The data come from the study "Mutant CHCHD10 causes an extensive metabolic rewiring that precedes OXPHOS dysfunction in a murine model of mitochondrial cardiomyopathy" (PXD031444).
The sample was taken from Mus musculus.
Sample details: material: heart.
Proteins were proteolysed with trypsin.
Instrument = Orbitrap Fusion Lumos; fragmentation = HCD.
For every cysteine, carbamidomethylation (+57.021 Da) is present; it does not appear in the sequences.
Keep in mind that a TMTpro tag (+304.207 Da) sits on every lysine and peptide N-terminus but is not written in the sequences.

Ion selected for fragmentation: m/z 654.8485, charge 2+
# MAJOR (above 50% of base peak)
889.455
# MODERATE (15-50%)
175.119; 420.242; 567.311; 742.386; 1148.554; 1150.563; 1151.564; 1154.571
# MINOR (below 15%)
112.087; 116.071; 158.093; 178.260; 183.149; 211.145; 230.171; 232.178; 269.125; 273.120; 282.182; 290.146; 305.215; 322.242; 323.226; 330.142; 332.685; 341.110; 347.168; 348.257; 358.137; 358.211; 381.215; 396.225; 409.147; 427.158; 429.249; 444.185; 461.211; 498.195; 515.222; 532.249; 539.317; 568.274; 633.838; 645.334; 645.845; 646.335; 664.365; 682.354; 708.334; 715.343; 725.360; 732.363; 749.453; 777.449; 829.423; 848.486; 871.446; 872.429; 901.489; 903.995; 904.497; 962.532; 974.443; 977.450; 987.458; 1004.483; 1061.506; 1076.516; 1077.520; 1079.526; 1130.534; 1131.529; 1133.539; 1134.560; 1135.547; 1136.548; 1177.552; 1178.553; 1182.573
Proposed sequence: DFPIANGDR
Estimated confidence: confident, 99%
Molecular formula: C51[13C]7H90N14[15N]2O18
Precursor error: +2.3 ppm
Cleavages seen: 8 of 8
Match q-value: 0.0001
Neutral mass: 1307.682 Da
Order not shown by the fragments: none
Fragment assignments:
m/z 112.087: immonium R-NH3
m/z 158.093: y1-NH3
m/z 175.119: y1
m/z 183.149: PI-CO internal
m/z 211.145: PI internal
m/z 273.120: y2-NH3
m/z 282.182: PIA internal
m/z 290.146: y2
m/z 305.215: whole tag
m/z 330.142: y3-NH3
m/z 347.168: y3
m/z 358.137: ANGD internal
m/z 358.211: FPI internal
m/z 396.225: PIAN internal
m/z 420.242: b1
m/z 429.249: FPIA internal
m/z 444.185: y4-NH3
m/z 461.211: y4
m/z 515.222: y5-NH3
m/z 532.249: y5
m/z 539.317: a2
m/z 567.311: b2
m/z 568.274: PIANGD internal
m/z 645.334: y6
m/z 645.845: precursor-H2O^2+
m/z 646.335: precursor-NH3^2+
m/z 664.365: b3
m/z 725.360: y7-NH3
m/z 742.386: y7
m/z 749.453: a4
m/z 777.449: b4
m/z 848.486: b5
m/z 871.446: y8-H2O
m/z 872.429: y8-NH3
m/z 889.455: y8
m/z 962.532: b6